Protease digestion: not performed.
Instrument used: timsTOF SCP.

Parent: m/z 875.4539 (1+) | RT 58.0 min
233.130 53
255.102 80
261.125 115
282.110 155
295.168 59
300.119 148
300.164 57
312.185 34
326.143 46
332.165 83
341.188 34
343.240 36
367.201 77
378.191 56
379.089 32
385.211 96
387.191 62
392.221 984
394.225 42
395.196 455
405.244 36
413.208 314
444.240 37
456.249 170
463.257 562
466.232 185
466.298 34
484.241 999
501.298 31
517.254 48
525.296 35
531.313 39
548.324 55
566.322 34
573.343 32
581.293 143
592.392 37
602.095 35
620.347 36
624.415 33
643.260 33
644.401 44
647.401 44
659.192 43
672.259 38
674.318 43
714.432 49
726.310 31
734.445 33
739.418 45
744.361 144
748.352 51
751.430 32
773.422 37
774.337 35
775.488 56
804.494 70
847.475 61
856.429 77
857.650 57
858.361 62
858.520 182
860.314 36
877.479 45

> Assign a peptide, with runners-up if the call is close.
1. DPSLAPYI, probability 0.99

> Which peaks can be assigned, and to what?
- 484.241: b5
- 392.221: y3
- 463.257: y4
- 395.196: b4-18
- 413.208: b4
- 466.232: b5-18
- 456.249: a5
- 300.119: b3
- 744.361: b7
- 581.293: b6
- 261.125: int(PY)
- 385.211: a4
- 332.165: int(APY)
- 295.168: y2
- 233.130: int(PY-28)

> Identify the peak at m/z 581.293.
m/z 581.293 represents b6, namely the first 6 residues (DPSLAP), charge 1+.

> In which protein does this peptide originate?
Probable E3 ubiquitin-protein ligase DTX2 (DTX2, Q86UW9), residues 69 to 76.